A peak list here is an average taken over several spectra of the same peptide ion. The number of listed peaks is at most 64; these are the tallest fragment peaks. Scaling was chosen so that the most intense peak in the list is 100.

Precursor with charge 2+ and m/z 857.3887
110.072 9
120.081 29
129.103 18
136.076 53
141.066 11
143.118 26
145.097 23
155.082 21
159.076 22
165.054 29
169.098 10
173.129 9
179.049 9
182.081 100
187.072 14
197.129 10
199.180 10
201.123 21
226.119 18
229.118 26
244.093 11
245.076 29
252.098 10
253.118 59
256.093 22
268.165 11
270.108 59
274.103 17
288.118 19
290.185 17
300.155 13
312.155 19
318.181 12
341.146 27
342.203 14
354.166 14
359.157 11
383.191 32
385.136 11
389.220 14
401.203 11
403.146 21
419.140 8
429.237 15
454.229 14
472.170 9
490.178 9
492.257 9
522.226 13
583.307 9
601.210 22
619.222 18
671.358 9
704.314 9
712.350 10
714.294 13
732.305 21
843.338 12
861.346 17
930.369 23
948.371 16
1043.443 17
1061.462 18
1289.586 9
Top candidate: ASDESELESLLDATAY (prob. 99%)
Mods: none; Calculated monoisotopic mass: 1712.7629 Da; Source protein: Glycine cleavage system H protein (gcvH, P0A6T9); Residues: 107-122; Organism: Escherichia coli; Residues whose order the peaks leave open: A1-S2, L11-D12
Fragment ions:
- 182.081: y1
- 270.108: internal DAT-H2O
- 253.118: y2
- 136.076: immonium Y
- 245.076: internal DE
- 229.118: internal LD
- 930.369: b9-H2O
- 256.093: b3-H2O
- 601.210: b6-H2O
- 159.076: b2
- 201.123: internal SL
- 732.305: b7
- 403.146: b4
- 288.118: internal DAT
- 619.222: b6
- 1061.462: b10
- 861.346: b8
- 1043.443: b10-H2O
- 274.103: b3
- 948.371: b9
- 429.237: internal SLLD
- 342.203: internal LLD
- 354.166: y3
- 187.072: internal DA
- 300.155: internal LDA
- 714.294: b7-H2O
- 843.338: b8-H2O
- 359.157: internal DATA
- 385.136: b4-H2O
- 141.066: b2-H2O
- 401.203: internal LDAT
- 1289.586: b12
- 704.314: a7
- 173.129: internal SL-CO
- 490.178: b5
- 472.170: b5-H2O
- 419.140: internal SDES

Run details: The biological material was derived from Escherichia coli. Precursor fragmentation: HCD.